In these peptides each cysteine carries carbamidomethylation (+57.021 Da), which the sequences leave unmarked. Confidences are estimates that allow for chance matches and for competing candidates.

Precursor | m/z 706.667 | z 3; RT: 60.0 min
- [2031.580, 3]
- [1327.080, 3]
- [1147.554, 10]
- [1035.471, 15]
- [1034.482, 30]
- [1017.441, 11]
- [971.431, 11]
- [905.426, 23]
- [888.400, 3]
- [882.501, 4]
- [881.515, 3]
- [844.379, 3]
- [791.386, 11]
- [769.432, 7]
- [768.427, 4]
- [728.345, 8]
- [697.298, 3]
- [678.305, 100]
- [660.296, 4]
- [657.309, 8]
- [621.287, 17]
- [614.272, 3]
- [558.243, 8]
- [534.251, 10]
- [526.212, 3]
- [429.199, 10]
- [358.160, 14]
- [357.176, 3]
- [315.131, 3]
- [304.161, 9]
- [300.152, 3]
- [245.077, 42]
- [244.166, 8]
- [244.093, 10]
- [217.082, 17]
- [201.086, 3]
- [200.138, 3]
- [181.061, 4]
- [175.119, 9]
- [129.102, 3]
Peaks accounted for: 175.12 y(1)+ +R, 304.16 y(2)+ +E, 534.25 y(4)+ +TE, 621.29 y(5)+ +S, 678.31 y(6)+ +G, 791.39 y(7)+ +L, 905.43 y(8)+ +N, 1034.48 y(9)+ +E, 1147.55 y(10)+ +I, 245.08 b(2)+ +DE, 358.16 b(3)+ +I, 429.20 b(4)+ +A, 558.24 b(5)+ +E, 657.31 b(6)+ +V, 728.35 b(7)+ +A, 971.43 b(9)+ +NE, 660.30 y(6)-H2O+, 888.40 y(8)-NH3+, 1017.44 y(9)-NH3+, 217.08 a(2)+, 201.09 int(AE), 244.09 int(NE), 315.13 int(ANE), 357.18 int(NEI)
Candidate: DEIAEVANEIENLGSTEER
Match probability: 99%
Calculated monoisotopic mass: 2116.9760 Da
Intensity explained: 84%
Protein: Cytohesin-1 (CYTH1, Q15438)
Position in protein: 39-57
Measured neutral mass: 2116.979 Da

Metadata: Organism: Homo sapiens. Protease used: trypsin. Acquired with HCD fragmentation.